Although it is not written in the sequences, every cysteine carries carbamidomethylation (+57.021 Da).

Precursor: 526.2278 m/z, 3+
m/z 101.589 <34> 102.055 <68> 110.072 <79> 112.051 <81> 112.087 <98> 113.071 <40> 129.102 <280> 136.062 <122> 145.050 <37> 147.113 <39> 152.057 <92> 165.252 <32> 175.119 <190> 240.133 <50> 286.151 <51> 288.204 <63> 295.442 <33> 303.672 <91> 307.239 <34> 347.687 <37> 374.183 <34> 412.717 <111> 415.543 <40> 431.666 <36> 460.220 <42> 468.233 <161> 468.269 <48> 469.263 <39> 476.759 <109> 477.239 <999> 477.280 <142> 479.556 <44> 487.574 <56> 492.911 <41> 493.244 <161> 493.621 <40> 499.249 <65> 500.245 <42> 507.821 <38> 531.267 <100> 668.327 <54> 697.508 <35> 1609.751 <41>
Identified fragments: none made
Proposed sequence: unknown

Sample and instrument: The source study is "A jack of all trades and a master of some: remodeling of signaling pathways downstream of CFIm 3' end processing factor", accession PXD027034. Sample from Homo sapiens. Spectrometer: Q Exactive HF.